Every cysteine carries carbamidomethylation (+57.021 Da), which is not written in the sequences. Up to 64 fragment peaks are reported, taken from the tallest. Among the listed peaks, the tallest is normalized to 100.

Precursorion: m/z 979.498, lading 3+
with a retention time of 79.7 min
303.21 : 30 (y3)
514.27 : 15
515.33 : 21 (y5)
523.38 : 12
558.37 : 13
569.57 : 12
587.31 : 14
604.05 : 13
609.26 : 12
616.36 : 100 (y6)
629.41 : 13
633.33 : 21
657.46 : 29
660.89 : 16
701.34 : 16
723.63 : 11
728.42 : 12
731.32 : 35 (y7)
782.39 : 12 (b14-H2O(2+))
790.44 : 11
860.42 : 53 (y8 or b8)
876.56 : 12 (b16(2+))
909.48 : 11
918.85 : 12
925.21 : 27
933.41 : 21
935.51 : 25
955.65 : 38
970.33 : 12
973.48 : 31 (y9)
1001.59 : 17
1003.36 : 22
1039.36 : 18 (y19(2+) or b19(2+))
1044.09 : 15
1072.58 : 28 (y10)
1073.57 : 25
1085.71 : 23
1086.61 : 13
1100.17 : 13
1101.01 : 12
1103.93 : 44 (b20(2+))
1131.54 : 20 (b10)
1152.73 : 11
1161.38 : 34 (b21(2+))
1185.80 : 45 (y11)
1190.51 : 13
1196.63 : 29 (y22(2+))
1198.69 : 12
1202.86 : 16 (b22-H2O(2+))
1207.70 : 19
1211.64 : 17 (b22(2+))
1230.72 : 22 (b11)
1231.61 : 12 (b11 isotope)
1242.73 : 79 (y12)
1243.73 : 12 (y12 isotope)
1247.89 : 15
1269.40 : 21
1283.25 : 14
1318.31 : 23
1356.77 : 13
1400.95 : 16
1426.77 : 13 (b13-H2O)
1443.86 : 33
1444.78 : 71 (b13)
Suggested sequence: DWATADSIRDVLTHLGLVIEDTPDGAR
Estimated confidence: 99%
Elemental formula: C127H202N36O44
Share of listed intensity explained: 52%
Cleavages seen: 12 of 26
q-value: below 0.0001
Protein match: Cysteine--tRNA ligase (cysS, U1GFK1)
Species: Cutibacterium granulosum

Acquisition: The specimen is from Cutibacterium granulosum DSM 20700. The digestion used trypsin. Which instrument and fragmentation? Orbitrap Fusion Lumos and CID. MS2 resolution: low (0.5 m/z tolerance).